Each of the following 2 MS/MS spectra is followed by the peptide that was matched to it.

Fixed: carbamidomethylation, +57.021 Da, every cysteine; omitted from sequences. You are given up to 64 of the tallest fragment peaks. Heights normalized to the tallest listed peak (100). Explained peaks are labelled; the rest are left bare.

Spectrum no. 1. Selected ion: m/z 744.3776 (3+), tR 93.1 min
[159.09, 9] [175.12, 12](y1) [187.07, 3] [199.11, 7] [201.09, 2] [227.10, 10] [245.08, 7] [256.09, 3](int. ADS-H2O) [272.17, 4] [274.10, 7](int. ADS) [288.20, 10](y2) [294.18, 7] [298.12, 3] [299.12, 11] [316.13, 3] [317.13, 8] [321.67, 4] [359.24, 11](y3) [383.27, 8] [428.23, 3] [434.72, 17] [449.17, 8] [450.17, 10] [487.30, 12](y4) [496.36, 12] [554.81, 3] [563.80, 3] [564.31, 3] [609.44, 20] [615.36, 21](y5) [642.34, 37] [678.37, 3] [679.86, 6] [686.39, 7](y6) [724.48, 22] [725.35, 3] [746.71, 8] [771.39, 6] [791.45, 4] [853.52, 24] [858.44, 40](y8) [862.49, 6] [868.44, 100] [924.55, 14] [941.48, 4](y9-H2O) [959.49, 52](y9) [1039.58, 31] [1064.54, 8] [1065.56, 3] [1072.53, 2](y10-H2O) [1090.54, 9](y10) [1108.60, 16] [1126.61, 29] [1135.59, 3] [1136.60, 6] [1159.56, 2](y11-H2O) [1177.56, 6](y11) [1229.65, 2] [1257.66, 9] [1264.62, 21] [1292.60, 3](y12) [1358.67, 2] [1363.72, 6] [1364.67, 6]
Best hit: (carb)-KIIILDEADSMTDGAQQALR - 90%
Error: -6.9 ppm; Bonds covered: 11 of 19
Likely also present: KYLCLLASDAEVPEPCLPR (3+, m/z 744.38): 272.17 is y2, 642.34 is y5, 678.37 is b5, 771.39 is y6, 791.45 is b6, 862.49 is b7, 868.44 is y7, 1135.59 is b10, 1264.62 is b11

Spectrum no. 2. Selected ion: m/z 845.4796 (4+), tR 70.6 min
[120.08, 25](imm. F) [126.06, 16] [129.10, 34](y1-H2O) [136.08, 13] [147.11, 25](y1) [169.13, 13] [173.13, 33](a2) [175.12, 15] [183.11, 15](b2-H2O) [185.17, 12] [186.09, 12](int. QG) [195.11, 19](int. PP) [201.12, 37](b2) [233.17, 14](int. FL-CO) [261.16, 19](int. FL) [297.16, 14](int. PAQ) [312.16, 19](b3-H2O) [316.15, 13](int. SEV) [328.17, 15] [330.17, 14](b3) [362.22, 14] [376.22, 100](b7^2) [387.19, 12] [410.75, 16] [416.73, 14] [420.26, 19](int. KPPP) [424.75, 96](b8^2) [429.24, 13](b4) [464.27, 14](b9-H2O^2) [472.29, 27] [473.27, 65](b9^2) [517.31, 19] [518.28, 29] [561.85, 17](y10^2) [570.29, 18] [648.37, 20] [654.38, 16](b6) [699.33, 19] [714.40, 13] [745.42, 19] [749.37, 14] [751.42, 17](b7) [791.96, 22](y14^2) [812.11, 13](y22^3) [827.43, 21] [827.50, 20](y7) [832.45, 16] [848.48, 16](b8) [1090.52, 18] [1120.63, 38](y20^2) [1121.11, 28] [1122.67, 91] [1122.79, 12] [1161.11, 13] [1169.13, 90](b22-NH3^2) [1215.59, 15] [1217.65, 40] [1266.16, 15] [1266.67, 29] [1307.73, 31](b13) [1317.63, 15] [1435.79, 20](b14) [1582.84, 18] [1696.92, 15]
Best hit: LSEVKPPPPPPPAQTFLFQGQPVVNRPLSLK - 90%
Error: +0.9 ppm; Bonds covered: 14 of 30

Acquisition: Sample: Homo sapiens. Dissociation method: HCD.